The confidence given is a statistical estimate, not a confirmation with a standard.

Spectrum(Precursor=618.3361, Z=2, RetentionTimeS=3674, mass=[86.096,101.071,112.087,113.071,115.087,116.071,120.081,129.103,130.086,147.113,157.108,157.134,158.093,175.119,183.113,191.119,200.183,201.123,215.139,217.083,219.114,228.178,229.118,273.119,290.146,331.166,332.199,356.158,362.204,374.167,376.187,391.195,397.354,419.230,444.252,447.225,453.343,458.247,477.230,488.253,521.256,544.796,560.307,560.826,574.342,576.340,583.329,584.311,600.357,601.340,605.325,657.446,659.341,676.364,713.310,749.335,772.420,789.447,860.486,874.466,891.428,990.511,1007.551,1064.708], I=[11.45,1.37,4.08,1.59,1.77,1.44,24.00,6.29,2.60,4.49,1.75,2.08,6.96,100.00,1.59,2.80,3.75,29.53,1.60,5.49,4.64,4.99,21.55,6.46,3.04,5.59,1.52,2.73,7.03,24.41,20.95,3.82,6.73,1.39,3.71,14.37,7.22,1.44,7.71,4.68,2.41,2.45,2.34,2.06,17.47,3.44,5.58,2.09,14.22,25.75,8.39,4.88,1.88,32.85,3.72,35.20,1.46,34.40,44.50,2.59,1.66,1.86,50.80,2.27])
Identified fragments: {"86.096": "Imm-L/I", "101.071": "Imm-Q", "120.081": "Imm-F", "129.103": "y1-18", "130.086": "y1-17", "147.113": "y1", "191.119": "int(FA-28)", "201.123": "a2", "219.114": "int(FA)", "229.118": "b2", "332.199": "int(LFA)", "362.204": "y3", "376.187": "b3", "419.230": "a4", "447.225": "b4", "477.230": "y4", "560.307": "b5", "560.826": "y10^2", "605.325": "y5", "659.341": "y6-17", "676.364": "y6", "772.420": "y7-17", "789.447": "y7", "860.486": "y8", "874.466": "b8", "1007.551": "y9"}
Hits:
1) DLFAIAKDSQK (firm, 99%)
Modified residues: none | Monoisotopic mass: 1234.6558 Da | Precursor mass error: +1.5 ppm | Explained intensity: 51% | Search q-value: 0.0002 | Neutral mass: 1234.658 Da

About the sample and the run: Sampled organism(s): Homo sapiens. Sample details: extract: MHC class I immunoprecipitated peptides. Digestion enzyme: none used. The spectra were recorded on orbitrap.